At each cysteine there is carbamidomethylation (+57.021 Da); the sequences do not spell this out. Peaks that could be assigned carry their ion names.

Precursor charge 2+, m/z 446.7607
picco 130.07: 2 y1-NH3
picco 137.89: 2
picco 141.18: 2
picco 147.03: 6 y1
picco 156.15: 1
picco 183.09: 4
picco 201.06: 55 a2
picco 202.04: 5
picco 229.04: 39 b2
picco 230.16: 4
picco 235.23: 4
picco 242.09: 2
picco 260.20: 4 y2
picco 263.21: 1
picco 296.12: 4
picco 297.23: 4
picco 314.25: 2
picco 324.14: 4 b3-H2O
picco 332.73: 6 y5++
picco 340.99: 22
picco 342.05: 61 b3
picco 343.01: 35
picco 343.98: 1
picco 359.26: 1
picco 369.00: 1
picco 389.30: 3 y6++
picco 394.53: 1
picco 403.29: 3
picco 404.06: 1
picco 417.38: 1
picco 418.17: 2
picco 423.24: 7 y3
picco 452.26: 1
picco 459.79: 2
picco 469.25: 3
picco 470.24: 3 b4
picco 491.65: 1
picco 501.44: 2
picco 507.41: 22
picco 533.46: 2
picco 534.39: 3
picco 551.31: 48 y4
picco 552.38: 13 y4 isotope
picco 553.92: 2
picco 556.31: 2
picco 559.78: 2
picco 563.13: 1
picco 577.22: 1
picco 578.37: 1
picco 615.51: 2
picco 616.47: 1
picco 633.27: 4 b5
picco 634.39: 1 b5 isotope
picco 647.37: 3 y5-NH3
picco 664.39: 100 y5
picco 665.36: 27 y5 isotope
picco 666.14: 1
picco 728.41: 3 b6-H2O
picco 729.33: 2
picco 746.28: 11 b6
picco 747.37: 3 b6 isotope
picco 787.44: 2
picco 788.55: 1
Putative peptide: DLLQYIK - firm, 99%
Precursor mass error: +0.3 ppm | Bonds covered: 6 of 6 | From protein: Probable mitochondrial-processing peptidase subunit beta (qcr1, Q9P7X1) | Protein positions: 190-196 | Organism: Schizosaccharomyces pombe | Order not shown by the fragments: none

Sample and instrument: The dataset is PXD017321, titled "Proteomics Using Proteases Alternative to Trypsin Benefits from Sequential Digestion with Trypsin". Organism of origin: Schizosaccharomyces pombe OY26. Experimental condition: strain: oy26; material: whole cell lysate; extract: in-gel digest with AspN. Proteins were subjected to digestion with Asp-N. Instrument: LTQ Orbitrap Elite, CID. Expect fragment mass errors of up to 0.5 m/z.